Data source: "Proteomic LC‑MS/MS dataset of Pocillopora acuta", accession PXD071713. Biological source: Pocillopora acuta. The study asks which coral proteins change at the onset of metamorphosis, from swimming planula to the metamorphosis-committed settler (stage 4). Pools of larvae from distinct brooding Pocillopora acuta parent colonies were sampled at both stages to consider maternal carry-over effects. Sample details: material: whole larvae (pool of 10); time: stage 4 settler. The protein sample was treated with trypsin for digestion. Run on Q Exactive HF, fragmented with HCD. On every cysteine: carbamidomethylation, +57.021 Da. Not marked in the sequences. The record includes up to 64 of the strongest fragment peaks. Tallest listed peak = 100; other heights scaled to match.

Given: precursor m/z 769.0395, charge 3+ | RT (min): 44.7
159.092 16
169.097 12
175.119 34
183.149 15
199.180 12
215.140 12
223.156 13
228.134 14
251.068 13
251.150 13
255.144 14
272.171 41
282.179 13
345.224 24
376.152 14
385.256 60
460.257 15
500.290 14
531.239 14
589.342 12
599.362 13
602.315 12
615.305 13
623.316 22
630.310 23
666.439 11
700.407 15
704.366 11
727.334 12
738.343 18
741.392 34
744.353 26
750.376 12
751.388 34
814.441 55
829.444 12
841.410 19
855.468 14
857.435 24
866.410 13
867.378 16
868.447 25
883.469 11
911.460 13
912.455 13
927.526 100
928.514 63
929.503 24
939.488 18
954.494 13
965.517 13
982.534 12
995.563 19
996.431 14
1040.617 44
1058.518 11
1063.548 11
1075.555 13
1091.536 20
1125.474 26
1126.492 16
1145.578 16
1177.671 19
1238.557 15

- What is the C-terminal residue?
  Arginine, i.e. R.

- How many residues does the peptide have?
  20 amino acid residues.

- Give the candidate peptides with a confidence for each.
  AINEALNDLLIEEEDYN[+0.9840]GLR (prob. 0.98)

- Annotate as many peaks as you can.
  y1 = 175.119 | y3 = 345.224 | y4 = 460.257 | y5 = 623.316 | y6 = 738.343 | b8 = 841.410 | y7 = 867.378 | b9 = 954.494 | y8 = 996.431 | y9 = 1125.474 | y10 = 1238.557

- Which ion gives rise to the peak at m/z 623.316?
  m/z 623.316: y5, the last 5 residues (YNGLR), charge 1+.

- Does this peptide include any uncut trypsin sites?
  Missed cleavages: none.

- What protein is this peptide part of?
  Clathrin heavy chain (pdam_00013922, A0A3M6UBG5, Pocillopora damicornis), residues 1396 to 1415; the same sequence is also encoded elsewhere (other genes: 1).

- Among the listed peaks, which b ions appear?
  b8 and b9.